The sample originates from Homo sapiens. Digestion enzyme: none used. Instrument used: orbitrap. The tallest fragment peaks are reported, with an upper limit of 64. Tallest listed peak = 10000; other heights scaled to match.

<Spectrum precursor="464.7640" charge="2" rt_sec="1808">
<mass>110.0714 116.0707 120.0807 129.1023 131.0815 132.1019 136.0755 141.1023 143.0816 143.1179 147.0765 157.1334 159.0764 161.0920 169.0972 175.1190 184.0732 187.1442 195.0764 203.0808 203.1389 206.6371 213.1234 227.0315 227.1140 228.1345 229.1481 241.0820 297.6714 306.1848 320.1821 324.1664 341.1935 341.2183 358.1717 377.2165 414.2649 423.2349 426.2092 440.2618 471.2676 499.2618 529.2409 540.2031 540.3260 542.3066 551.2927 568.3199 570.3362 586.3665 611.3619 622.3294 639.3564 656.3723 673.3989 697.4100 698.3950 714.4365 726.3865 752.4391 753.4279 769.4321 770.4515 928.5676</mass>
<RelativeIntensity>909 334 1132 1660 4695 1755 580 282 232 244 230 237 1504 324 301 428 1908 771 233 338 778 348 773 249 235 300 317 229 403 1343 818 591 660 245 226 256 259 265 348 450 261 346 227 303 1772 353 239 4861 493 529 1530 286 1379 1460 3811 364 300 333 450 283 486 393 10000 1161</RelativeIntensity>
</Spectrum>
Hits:
#1 SAPSRVQAL: 99%
Mods: none
Molecular formula: C39H69N13O13
Theoretical neutral mass: 927.5138 Da
Intensity explained: 60%
Bonds covered: 6 of 8
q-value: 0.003
Peaks accounted for: 770.45 y7 | 568.32 PSRVQ internal | 131.08 a2 | 673.40 y6 | 132.10 y1 | 159.08 b2 | 656.37 y6-NH3 | 639.36 PSRVQA internal | 203.14 y2 | 341.19 PSR internal | 586.37 y5 | 753.43 y7-NH3 | 440.26 PSRV internal | 726.39 b7 | 499.26 b5 | 169.10 AP internal | 228.13 a3 | 698.40 a7 | 752.44 y7-H2O | 141.10 AP-CO internal | 471.27 a5 | 377.22 y7-NH3^2